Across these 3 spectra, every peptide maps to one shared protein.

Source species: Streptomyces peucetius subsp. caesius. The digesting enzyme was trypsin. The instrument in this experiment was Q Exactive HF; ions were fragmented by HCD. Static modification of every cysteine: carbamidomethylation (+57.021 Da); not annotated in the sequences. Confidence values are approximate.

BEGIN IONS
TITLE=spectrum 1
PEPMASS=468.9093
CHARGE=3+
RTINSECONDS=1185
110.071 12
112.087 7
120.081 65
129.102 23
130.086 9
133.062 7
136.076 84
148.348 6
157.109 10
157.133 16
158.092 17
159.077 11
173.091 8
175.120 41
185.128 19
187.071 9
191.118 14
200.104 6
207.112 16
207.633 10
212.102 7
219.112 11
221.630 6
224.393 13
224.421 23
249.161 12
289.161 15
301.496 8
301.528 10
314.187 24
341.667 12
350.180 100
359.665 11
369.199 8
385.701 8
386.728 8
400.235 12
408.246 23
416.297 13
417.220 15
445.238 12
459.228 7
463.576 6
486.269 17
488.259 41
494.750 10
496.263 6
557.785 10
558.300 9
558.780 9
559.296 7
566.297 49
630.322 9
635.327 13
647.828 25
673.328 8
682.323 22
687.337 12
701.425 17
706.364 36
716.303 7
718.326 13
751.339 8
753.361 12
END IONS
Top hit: RREAADAFAQGGR - almost certain, 99%
Explained peaks: 175.120 is y1, 289.161 is y3, 417.220 is y4, 488.259 is y5, 635.327 is y6, 706.364 is y7, 157.109 is b2^2, 221.630 is b3^2, 350.180 is b6^2, 385.701 is b7^2, 459.228 is b8^2, 494.750 is b9^2, 558.780 is b10^2, 158.092 is y1-NH3, 496.263 is b4-NH3, 682.323 is b6-NH3, 341.667 is b6-NH3^2, 753.361 is b7-NH3, 159.077 is internal AD-CO, 187.071 is internal AD, 191.118 is internal AF-CO, 200.104 is internal AQ, 219.112 is internal AF, 112.087 is R-NH3 immonium, 120.081 is F immonium

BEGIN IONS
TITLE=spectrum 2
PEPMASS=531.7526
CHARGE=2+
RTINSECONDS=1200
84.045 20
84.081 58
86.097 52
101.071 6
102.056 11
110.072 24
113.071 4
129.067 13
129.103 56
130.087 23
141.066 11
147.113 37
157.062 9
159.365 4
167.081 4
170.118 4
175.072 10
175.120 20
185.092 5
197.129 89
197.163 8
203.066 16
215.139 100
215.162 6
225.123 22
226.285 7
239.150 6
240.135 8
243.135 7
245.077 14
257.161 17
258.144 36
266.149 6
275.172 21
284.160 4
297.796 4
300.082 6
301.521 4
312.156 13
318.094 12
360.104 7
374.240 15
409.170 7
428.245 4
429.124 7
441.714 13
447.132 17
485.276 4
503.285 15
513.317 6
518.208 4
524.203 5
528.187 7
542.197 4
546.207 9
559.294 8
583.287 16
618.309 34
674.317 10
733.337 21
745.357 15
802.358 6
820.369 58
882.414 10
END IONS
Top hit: ELSDDEVQK - almost certain, 99%
Explained peaks: 147.113 is y1, 275.172 is y2, 374.240 is y3, 503.285 is y4, 618.309 is y5, 733.337 is y6, 820.369 is y7, 243.135 is b2, 129.103 is y1-H2O, 130.087 is y1-NH3, 257.161 is y2-H2O, 258.144 is y2-NH3, 485.276 is y4-H2O, 802.358 is y7-H2O, 225.123 is b2-H2O, 312.156 is b3-H2O, 102.056 is a1, 215.139 is a2, 175.072 is internal SD-CO, 203.066 is internal SD, 245.077 is internal DE, 300.082 is internal SDD-H2O, 318.094 is internal SDD, 360.104 is internal DDE, 84.045 is E-H2O immonium, 84.081 is K-NH3 immonium, 86.097 is L/I immonium, 101.071 is Q immonium

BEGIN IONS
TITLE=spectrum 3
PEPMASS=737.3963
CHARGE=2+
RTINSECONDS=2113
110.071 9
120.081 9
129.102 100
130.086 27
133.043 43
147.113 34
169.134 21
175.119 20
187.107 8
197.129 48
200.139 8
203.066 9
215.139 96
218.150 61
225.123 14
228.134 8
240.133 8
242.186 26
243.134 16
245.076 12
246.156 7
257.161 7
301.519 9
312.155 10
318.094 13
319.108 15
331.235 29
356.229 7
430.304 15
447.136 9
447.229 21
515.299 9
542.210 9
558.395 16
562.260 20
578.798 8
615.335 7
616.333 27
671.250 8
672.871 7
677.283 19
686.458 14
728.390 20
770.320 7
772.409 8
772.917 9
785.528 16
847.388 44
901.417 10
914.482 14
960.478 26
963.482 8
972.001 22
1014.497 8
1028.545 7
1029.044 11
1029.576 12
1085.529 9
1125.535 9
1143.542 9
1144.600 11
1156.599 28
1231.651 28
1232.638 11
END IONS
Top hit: ELSDDEVQKVIAK - almost certain, 99%
Explained peaks: 147.113 is y1, 218.150 is y2, 331.235 is y3, 430.304 is y4, 558.395 is y5, 686.458 is y6, 785.528 is y7, 515.299 is y9^2, 1231.651 is y11, 616.333 is y11^2, 672.871 is y12^2, 243.134 is b2, 1143.542 is b10, 129.102 is y1-H2O, 130.086 is y1-NH3, 200.139 is y2-H2O, 225.123 is b2-H2O, 312.155 is b3-H2O, 542.210 is b5-H2O, 671.250 is b6-H2O, 770.320 is b7-H2O, 1125.535 is b10-H2O, 215.139 is a2, 728.390 is precursor-H2O^2, 203.066 is internal SD, 228.134 is internal VQ, 245.076 is internal DE, 257.161 is internal QK, 318.094 is internal SDD, 356.229 is internal VQK, 447.136 is internal SDDE

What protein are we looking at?
GatB/YqeY domain-containing protein (OGH68_20005, A0ABY6IC18).

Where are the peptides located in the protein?
ELSDDEVQK (46-54), ELSDDEVQKVIAK (46-58), RREAADAFAQGGR (63-75).

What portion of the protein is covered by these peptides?
They cover 26 of 154 residues (17%).